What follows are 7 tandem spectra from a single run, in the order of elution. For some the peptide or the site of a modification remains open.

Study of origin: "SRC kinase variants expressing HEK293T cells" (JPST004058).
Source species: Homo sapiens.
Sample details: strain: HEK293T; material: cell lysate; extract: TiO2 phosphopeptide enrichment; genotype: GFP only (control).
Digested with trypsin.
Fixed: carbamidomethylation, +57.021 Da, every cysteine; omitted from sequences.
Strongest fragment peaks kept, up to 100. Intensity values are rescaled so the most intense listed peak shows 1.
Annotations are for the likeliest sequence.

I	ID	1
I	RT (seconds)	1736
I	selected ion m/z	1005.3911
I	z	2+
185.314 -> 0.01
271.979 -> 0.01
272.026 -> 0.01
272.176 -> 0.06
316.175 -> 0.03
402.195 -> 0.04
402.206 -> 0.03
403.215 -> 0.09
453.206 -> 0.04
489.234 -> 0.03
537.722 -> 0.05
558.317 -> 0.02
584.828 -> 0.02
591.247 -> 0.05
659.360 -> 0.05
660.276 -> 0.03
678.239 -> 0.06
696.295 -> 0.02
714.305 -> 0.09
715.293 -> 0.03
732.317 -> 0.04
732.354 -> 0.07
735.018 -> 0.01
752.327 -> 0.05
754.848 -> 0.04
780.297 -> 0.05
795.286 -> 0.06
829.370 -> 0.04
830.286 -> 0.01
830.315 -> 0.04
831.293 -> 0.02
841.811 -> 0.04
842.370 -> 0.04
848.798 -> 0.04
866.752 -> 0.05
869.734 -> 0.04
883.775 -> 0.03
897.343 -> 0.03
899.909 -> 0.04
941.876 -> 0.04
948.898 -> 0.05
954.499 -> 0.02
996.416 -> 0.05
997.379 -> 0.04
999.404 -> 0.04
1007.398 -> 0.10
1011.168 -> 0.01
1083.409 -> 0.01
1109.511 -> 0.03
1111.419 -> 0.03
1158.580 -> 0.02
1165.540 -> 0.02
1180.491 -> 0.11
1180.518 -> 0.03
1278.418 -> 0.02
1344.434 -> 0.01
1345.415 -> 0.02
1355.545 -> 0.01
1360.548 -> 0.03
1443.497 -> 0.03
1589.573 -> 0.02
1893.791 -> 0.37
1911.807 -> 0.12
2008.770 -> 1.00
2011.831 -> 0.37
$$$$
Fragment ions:
272.176,y(2) +PR
403.215,y(3) +M
732.354,y(6) +PTM
1180.491,y(10)
402.195,b(4)
489.234,b(5) +S
830.286,b(8) +SSS[Phospho]
1111.419,b(11) +PPS
1278.418,b(12) +S[Phospho]
732.317,b(8)-H3PO4
829.370,b(9)-H3PO4
1589.573,b(15)-H2O
Likeliest peptide: SLNSSSSS[Phospho]PPSS[Phospho]PTMMPR
Reliability: 30%
Alternative assignments: SLNSSSS[Phospho]SPPSS[Phospho]PTMMPR (prob. 20%); SLNSSS[Phospho]SSPPSS[Phospho]PTMMPR (prob. 15%); SLNSSSSS[Phospho]PPS[Phospho]SPTMMPR (prob. 5%)
Localization is not certain.

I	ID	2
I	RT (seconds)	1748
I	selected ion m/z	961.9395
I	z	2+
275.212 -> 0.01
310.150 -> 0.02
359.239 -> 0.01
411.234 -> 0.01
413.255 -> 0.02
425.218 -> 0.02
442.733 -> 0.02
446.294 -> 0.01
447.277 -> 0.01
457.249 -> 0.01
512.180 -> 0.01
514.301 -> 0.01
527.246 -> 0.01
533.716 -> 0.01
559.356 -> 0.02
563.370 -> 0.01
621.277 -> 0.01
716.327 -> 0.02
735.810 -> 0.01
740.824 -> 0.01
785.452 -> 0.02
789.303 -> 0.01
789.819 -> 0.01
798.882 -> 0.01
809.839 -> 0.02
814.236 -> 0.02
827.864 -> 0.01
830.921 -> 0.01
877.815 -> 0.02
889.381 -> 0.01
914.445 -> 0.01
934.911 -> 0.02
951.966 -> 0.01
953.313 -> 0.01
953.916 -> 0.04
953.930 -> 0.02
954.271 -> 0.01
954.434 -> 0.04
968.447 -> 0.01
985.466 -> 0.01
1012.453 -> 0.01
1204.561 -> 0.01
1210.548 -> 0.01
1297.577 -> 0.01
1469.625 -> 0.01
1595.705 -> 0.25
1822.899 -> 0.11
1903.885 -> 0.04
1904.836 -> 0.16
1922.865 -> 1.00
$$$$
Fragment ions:
359.239,y(3) +ALR
559.356,y(5) +LS
785.452,y(7) +PE
1210.548,y(12)
1297.577,y(13) +S
1595.705,y(17)
425.218,b(5)
740.824,y(16)-H2O++
310.150,b(4)-H2O
1922.865,precursor
Likeliest peptide: QAGAPGGSSGSGGS[Phospho]PELSALR
Reliability: 70%
Alternative assignments: QAGAPGGSSGS[Phospho]GGSPELSALR (prob. 15%)
Localization is not certain.

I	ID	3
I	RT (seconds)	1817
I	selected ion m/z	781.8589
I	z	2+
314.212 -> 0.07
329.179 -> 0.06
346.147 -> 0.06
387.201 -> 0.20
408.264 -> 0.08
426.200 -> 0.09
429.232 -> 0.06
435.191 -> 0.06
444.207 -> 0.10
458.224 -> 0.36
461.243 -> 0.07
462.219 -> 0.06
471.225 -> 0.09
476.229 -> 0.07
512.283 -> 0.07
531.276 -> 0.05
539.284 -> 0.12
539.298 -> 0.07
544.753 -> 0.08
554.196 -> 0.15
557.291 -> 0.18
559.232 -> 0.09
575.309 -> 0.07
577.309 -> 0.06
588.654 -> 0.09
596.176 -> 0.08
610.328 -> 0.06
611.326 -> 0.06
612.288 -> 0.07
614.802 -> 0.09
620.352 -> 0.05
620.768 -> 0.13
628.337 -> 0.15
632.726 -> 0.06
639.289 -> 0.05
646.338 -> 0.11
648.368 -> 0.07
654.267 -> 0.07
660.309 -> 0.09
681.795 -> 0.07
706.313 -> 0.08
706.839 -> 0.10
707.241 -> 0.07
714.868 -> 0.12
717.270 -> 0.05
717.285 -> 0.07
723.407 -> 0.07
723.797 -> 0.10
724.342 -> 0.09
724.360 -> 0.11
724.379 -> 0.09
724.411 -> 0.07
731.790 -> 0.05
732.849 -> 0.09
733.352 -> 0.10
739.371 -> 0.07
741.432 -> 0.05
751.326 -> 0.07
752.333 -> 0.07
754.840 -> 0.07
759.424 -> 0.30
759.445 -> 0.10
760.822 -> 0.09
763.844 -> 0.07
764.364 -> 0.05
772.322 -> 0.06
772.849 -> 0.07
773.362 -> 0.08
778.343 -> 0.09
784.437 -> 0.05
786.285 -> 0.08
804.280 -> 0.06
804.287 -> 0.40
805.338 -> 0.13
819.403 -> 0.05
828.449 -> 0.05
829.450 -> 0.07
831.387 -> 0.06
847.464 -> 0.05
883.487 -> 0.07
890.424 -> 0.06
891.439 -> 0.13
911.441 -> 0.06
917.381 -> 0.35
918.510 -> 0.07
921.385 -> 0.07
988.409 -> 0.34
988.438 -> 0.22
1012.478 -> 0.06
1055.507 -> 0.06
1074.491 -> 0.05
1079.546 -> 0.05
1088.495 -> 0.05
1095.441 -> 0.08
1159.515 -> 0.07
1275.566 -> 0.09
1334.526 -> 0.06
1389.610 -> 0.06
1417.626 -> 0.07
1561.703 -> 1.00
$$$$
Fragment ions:
387.201,y(3) +PDR
554.196,y(4) +S[Phospho]
717.270,y(5) +Y
804.287,y(6) +S
917.381,y(7) +I
988.409,y(8) +A
1275.566,y(11) +STV
681.795,y(12)++ +S
476.229,b(5)
575.309,b(6) +V
646.338,b(7) +A
759.424,b(8) +I
706.313,y(6)-H3PO4
786.285,y(6)-H2O
819.403,y(7)-H3PO4
890.424,y(8)-H3PO4
458.224,b(5)-H2O
557.291,b(6)-H2O
628.337,b(7)-H2O
828.449,b(9)-H2O
772.849,precursor-H2O++
Likeliest peptide: LSSSTVAISYS[Phospho]PDR
Reliability: 99%
Alternative assignments: -

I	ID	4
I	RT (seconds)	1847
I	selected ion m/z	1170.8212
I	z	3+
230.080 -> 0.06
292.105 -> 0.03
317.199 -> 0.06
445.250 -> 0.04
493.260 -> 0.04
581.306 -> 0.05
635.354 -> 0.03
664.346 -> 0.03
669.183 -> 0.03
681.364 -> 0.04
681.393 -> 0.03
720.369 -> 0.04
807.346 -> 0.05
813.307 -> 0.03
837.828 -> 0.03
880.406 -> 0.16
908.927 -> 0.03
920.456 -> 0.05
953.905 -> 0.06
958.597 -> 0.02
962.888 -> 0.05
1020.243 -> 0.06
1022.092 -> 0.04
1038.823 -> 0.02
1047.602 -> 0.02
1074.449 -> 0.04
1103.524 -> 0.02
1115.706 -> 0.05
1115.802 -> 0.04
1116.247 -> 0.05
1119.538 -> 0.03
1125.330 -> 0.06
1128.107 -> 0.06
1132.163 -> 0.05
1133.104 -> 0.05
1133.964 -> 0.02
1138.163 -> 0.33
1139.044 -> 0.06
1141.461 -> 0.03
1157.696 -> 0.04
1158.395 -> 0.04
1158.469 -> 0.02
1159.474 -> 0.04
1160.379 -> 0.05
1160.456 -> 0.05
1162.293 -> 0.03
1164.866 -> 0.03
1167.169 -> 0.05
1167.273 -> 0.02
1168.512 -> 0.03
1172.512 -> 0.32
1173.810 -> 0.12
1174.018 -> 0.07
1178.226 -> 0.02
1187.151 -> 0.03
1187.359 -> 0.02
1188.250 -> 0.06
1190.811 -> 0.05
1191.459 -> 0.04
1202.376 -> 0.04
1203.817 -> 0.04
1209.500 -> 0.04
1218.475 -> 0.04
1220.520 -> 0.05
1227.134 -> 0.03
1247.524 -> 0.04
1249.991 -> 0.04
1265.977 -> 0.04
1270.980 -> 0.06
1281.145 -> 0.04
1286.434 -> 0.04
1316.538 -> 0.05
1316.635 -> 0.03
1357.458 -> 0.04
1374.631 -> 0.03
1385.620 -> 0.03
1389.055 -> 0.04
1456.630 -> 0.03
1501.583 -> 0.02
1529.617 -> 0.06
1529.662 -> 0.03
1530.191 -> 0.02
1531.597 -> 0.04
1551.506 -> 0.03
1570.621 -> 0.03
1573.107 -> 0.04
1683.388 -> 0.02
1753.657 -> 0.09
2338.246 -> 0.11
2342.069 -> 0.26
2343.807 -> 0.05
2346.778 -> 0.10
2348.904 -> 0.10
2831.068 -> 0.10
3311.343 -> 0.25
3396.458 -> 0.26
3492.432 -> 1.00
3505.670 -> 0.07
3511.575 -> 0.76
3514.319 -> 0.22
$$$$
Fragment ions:
317.199,y(3) +AAR
880.406,y(8)
813.307,y(14)++
1753.657,y(16) +GA
1133.964,y(20)++
2831.068,y(26)
1529.617,y(29)++ +GAV
3311.343,y(32) +PGV
581.306,b(7)
1529.662,b(16)
1570.621,y(30)-NH3++
720.369,b(9)-NH3
920.456,b(12)-H3PO4
1141.461,b(23)-H2O++
1209.500,b(25)-H3PO4++
1249.991,b(25)-NH3++
1138.163,precursor-H3PO4+++
Likeliest peptide: QAPGVGAVGGGS[Phospho]PEREEVGAGY[Phospho]NSEDEYEAAAAR
Reliability: 70%
Alternative assignments: QAPGVGAVGGGS[Phospho]PEREEVGAGYNS[Phospho]EDEYEAAAAR (prob. 15%)
Localization is not certain.

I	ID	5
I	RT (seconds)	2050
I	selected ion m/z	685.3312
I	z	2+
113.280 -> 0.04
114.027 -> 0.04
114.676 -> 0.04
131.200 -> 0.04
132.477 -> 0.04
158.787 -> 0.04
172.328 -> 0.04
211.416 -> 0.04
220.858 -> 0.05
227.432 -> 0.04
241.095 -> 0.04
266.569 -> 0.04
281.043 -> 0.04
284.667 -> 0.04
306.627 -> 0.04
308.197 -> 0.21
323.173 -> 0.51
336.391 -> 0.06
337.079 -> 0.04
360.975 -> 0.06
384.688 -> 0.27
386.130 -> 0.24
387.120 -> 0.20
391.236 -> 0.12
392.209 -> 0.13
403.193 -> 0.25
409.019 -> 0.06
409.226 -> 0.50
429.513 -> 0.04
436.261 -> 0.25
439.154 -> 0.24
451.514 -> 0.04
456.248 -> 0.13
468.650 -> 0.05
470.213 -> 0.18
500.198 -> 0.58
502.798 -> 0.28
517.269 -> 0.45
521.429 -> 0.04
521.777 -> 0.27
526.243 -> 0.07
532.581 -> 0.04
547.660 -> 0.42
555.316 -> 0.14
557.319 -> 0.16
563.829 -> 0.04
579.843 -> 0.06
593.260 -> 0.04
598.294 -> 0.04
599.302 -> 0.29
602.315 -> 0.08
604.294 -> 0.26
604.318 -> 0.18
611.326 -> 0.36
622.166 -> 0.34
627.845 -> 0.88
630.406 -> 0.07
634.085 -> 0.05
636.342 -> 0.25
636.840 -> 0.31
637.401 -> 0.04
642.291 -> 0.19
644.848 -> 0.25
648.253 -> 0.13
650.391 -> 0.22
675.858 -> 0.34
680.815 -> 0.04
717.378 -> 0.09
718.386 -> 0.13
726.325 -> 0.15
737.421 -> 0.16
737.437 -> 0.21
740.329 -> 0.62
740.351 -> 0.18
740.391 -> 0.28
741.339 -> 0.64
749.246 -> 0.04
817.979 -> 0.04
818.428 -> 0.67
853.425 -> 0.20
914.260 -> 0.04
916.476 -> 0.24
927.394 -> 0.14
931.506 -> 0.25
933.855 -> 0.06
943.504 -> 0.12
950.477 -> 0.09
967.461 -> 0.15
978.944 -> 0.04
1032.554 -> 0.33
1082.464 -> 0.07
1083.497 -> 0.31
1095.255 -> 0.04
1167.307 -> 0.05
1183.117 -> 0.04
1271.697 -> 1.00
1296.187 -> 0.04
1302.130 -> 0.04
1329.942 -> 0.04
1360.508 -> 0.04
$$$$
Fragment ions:
517.269,y(5)
604.294,y(6) +S
717.378,y(7) +I
818.428,y(8) +T
931.506,y(9) +L
1032.554,y(10) +T
439.154,b(4)
555.316,b(6)-H3PO4
636.342,precursor-H3PO4++
636.840,precursor-H3PO4++ 13C
Likeliest peptide: GS[Phospho]LTLTISGESPK
Reliability: 75%
Alternative assignments: GSLT[Phospho]LTISGESPK (prob. 20%)
Localization is not certain.

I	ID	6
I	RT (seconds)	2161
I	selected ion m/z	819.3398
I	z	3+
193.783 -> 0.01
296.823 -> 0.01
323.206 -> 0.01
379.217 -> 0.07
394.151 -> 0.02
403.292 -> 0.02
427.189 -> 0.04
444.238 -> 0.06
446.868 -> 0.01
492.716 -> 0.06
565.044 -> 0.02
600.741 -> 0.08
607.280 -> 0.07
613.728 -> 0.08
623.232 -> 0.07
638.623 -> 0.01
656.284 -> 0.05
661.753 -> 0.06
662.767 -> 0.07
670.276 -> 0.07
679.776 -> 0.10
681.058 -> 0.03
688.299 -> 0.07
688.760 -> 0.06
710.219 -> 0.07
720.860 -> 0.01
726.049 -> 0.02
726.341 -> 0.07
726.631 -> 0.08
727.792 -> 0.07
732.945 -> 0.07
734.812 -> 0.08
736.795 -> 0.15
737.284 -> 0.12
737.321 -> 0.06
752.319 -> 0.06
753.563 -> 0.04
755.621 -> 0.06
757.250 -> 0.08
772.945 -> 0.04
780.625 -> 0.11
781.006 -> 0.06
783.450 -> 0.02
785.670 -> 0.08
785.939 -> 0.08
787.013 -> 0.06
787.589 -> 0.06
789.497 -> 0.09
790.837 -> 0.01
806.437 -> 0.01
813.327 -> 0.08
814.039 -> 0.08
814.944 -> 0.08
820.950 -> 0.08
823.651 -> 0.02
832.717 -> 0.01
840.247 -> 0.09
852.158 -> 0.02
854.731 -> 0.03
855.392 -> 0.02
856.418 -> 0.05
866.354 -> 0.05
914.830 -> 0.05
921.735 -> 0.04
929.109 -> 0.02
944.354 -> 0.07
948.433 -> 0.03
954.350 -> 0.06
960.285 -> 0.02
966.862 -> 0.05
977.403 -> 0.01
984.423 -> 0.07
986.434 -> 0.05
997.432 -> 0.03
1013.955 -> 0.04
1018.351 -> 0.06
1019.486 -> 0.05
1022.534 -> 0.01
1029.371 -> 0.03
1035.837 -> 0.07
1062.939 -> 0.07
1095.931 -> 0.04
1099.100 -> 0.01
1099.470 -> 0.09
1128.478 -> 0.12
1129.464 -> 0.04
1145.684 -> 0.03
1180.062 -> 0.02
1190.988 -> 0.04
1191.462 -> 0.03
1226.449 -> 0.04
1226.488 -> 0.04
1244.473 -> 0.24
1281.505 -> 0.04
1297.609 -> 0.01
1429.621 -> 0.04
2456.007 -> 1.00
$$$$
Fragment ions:
726.341,y(6)
855.392,y(7) +E
984.423,y(8) +E
492.716,y(8)++
1099.470,y(9) +D
1244.473,b(11)
736.795,b(13)++ +LD
966.862,b(17)++
1013.955,y(18)-NH3++
1226.449,b(11)-H2O
613.728,b(11)-H2O++
670.276,b(12)-H2O++
727.792,b(13)-H2O++
752.319,b(14)-H3PO4++
914.830,b(16)-NH3++
813.327,precursor-H2O+++
2456.007,precursor
Likeliest peptide: S[Phospho]NMSVARSDDTLDEEDSFVMK
Reliability: 55%
Alternative assignments: SNMS[Phospho]VARSDDTLDEEDSFVMK (prob. 15%); SNMSVARS[Phospho]DDTLDEEDSFVMK (prob. 10%); SNMSVARSDDT[Phospho]LDEEDSFVMK (prob. 5%)
Localization is not certain.

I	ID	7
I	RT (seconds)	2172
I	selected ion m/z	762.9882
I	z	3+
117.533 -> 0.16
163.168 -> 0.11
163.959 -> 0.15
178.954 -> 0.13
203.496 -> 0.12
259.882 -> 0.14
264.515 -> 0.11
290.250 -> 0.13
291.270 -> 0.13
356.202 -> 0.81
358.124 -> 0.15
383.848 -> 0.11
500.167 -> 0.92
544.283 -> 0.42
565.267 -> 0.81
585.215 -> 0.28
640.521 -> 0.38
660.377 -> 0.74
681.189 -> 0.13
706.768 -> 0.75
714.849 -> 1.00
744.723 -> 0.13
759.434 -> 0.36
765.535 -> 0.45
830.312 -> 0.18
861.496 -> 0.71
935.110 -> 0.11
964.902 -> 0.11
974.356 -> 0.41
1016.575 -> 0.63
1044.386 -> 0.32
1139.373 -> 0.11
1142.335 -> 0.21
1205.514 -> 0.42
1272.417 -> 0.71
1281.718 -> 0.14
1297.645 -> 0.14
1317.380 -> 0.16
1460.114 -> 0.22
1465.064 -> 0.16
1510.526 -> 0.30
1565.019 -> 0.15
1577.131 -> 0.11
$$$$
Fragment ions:
660.377,y(8)
759.434,y(9) +V
1016.575,y(12) +VGT
1142.335,b(11)
500.167,b(5)-H3PO4
1044.386,b(11)-H3PO4
1510.526,b(15)-H2O
Likeliest peptide: GDS[Phospho]EEASGAEEEVGTVAAAATAGK
Reliability: 45%
Alternative assignments: GDSEEAS[Phospho]GAEEEVGTVAAAATAGK (prob. 15%)
Localization is not certain.